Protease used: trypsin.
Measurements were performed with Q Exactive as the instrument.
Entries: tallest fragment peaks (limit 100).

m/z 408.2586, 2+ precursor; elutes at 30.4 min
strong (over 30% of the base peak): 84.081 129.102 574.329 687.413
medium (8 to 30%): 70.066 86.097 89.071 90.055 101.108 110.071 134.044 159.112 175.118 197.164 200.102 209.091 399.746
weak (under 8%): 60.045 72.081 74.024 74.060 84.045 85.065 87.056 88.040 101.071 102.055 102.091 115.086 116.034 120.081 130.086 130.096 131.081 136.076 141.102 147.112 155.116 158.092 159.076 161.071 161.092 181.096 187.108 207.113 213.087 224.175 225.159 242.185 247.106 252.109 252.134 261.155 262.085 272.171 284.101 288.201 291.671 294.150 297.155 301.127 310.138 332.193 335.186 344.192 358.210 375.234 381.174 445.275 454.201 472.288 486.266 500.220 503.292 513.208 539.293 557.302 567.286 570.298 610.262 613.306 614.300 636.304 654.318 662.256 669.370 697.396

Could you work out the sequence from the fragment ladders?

Neutral mass 814.503 Da (precursor m/z 408.2586, 2+).

y series, read from the C-terminus, starting from water plus a proton (19.018):
y1 175.118: +156.100 = R
y2 288.201: +113.083 = L/I
y3 375.234: +87.033 = S
y4 503.292: +128.058 = Q
y5 574.329: +71.037 = A
y6 687.413: +113.084 = L/I
Remainder from the last y ion to MH+: 128.10 = K

This spectrum was matched to KLAQSIR, which has a computed mass of 814.502 Da. Note that the steps do not separate L from I.

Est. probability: 0.99
Marked peaks: 175.118 y1 | 288.201 y2 | 375.234 y3 | 503.292 y4 | 574.329 y5 | 687.413 y6 | 242.185 b2 | 158.092 y1-NH3 | 358.210 y3-NH3 | 486.266 y4-NH3 | 557.302 y5-NH3 | 224.175 b2-H2O | 225.159 b2-NH3 | 101.108 a1 | 399.746 precursor-NH3 2+ | 60.045 immonium S | 84.045 immonium Q-NH3 | 84.081 immonium K-NH3 | 86.097 immonium L/I | 101.071 immonium Q